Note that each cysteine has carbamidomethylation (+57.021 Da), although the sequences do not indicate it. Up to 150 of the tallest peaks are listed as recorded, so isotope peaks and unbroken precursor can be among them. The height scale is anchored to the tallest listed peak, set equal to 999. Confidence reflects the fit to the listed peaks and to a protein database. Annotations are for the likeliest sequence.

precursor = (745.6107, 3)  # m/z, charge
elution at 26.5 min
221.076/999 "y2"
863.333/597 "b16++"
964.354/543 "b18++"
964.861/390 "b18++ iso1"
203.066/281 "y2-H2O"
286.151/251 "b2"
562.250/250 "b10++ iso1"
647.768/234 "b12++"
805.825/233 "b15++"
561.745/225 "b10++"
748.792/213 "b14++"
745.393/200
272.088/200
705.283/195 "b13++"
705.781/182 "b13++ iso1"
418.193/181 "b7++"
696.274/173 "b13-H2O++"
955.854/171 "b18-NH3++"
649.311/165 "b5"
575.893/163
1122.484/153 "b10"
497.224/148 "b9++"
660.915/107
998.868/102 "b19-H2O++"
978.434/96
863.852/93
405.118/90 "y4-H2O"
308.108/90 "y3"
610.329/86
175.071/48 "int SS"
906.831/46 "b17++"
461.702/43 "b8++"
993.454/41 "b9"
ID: ERPEHADSAEGDDSNDSDSSD (firm)
Theoretical neutral mass: 2233.8115 Da | Precursor error: -0.6 ppm | Matched intensity: 86% | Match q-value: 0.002 | Source protein: Small ribosomal subunit protein bS6 (rpsF, Q88DE8) | Neutral mass: 2233.810 Da | Termini: one end was not made by the enzyme | Stretches of unproven order: E1-R2, P3-H5, A6-D7, G11-D12, S20-D21

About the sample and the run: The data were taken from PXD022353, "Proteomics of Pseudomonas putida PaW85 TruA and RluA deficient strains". The sample was prepared from Pseudomonas putida KT2440. Sample conditions: strain: PaW85 (KT2440 isogenic); material: whole cells; genotype: wild type; medium: M9 glucose + casamino acids; time: mid-log phase. Protease used: trypsin. The data come from LTQ Orbitrap XL.